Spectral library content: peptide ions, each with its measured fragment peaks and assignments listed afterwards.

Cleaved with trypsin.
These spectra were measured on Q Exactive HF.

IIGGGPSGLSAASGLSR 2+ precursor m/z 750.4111
120.081=440,
129.102=1000,
130.086=218,
136.076=784,
147.113=201,
155.082=163 int(GP),
156.077=150,
157.097=216 int(PS-28),
171.113=205 int(IG),
173.091=131,
173.128=240,
175.120=401 y1,
185.092=224 int(PS),
186.125=137,
191.483=146,
199.181=795 a2,
212.102=198 int(GGP),
302.802=165,
490.215=153,
519.289=282 y5,
602.404=160,
661.359=342 y7,
717.423=191,
748.393=838 y8,
817.401=157,
861.490=177 y9,
918.505=390 y10,
1005.527=230 y11,
1102.580=275 y12,
1273.649=793 y15
Conf.: almost certain, 99%

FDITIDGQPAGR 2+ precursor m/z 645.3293
120.081=784 imm(F),
120.090=58,
129.102=363,
130.087=79,
136.075=244,
142.123=70,
143.082=78,
143.118=145,
147.113=112,
157.097=54,
158.092=65 y1-17,
159.092=60,
167.082=57,
169.097=128 int(PA),
169.134=110,
171.113=68,
173.128=316,
175.120=251 y1,
180.400=56,
183.150=68,
185.093=75,
185.166=60,
187.072=58,
187.108=91,
187.144=388 int(IT-28),
191.118=75,
197.129=199 int(IT-18),
201.123=385 int(DI-28),
211.144=112,
213.086=71,
215.139=251 int(IT),
217.097=151,
218.380=82,
226.117=74 int(QP),
229.118=76 int(DI),
235.108=290 a2,
237.100=59,
263.103=647 b2,
272.161=91,
301.116=53 int(DGQ),
302.820=139,
312.156=161,
330.171=108,
331.168=68,
340.199=106,
376.187=98 b3,
383.201=259 y4-17,
400.231=410 y4,
414.177=70,
459.222=177 b4-18,
511.263=68 y5-17,
585.311=1000 y6,
616.380=134,
700.337=728 y7,
730.366=63,
802.445=87,
813.418=410 y8,
828.396=67,
846.459=64,
914.468=572 y9,
917.478=64,
918.457=65,
955.438=97,
1027.550=93 y10
Conf.: almost certain, 99%

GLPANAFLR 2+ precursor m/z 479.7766
120.081=476 imm(F),
129.103=245,
141.102=519 int(PA-28),
143.118=801 a2,
169.097=355 int(PA),
175.119=463 y1,
176.292=138,
184.900=162,
187.144=170,
215.980=199,
216.002=458,
259.373=145,
283.142=208 int(PAN),
308.522=191,
381.661=148,
429.276=169,
435.269=193 y3,
461.346=532,
506.305=290 y4,
620.346=830 y5,
621.359=229,
691.388=1000 y6,
788.440=804 y7
Conf.: almost certain, 99%